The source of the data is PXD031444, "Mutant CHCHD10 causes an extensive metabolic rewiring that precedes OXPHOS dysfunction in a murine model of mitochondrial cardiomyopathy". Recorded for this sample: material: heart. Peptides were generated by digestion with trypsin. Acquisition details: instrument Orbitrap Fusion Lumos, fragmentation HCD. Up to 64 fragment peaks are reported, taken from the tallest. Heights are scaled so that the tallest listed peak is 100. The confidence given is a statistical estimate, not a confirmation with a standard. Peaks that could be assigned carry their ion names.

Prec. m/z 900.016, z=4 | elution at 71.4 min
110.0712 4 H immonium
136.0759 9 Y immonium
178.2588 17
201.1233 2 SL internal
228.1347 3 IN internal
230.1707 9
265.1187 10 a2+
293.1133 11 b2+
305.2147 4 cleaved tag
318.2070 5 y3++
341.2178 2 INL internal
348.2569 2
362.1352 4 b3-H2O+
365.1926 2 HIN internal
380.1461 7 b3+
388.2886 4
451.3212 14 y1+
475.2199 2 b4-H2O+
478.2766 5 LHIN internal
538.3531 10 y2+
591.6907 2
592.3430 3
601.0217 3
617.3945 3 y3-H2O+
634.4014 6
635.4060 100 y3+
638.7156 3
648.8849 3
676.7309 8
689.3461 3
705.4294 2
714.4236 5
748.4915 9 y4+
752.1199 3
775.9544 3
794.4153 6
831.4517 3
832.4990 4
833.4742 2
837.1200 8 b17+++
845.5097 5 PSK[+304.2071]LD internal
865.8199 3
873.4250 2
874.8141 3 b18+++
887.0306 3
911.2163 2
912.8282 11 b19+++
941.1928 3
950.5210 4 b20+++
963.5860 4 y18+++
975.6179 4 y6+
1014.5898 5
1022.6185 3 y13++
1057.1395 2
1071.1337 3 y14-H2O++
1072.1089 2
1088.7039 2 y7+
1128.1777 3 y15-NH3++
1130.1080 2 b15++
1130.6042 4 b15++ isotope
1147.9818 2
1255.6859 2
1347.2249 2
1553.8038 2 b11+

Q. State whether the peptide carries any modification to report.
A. Yes, this peptide carries a TMTpro tag on K9, a TMTpro tag on K14 and a TMTpro tag on K24.

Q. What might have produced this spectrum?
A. YESLTDPSK[+304.2071]LDSGK[+304.2071]ELHINLIPSK[+304.2071]
Match probability: 0.99

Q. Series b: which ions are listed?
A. b2, b3, b11, b15, b17, b18, b19 and b20.

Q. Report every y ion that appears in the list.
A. y1, y2, y3, y4, y6, y7, y13 and y18.